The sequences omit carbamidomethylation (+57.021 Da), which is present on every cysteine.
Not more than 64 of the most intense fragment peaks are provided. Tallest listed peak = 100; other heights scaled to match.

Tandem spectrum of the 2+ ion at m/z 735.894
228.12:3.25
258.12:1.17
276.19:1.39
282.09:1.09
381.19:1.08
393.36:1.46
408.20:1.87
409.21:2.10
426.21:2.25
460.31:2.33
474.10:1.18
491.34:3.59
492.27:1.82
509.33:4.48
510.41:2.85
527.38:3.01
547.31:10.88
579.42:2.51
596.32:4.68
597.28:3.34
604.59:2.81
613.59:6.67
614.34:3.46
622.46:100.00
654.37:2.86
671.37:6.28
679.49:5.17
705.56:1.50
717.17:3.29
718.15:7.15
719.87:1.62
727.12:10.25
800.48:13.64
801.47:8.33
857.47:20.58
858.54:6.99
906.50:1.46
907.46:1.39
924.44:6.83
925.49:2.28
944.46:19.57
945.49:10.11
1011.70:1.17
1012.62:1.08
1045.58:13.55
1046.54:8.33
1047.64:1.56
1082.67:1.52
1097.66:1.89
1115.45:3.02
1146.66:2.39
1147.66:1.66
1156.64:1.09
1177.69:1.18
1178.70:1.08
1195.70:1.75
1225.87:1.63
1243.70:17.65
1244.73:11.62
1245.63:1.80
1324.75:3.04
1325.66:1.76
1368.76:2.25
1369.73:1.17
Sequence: INPTTSGPGVSALEK 0.99
Calculated monoisotopic mass: 1469.7726 Da | Bonds covered: 11 of 14 | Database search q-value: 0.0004 | Measured neutral mass: 1469.773 Da | Order not fixed by the main ion series: P8-V10, A12-L13
Peak labels: 276.19: y2, 460.31: y4, 547.31: y5, 800.48: y8, 857.47: y9, 944.46: y10, 1045.58: y11, 1146.66: y12, 1243.70: y13, 622.46: y13++, 679.49: y14++, 228.12: b2, 426.21: b4, 527.38: b5, 614.34: b6, 671.37: b7, 924.44: b10, 1324.75: b14, 409.21: b4-NH3, 509.33: b5-H2O, 596.32: b6-H2O, 654.37: b7-NH3, 906.50: b10-H2O, 727.12: parent-H2O++, 801.47: y8 iso1, 858.54: y9 iso1, 925.49: b10 iso1, 945.49: y10 iso1, 1046.54: y11 iso1, 1147.66: y12 iso1, 1244.73: y13 iso1, 1325.66: b14 iso1

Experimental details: The material is from Populus tremula x Populus alba. Sample conditions: strain: INRA 717-1B4; material: leaf; extract: chitin bead affinity pull-down, SDS-PAGE gel slice in-gel tryptic digest. Digestion of the proteins employed trypsin. Acquired on LTQ Orbitrap Velos. Fragment tolerance: 0.5 m/z.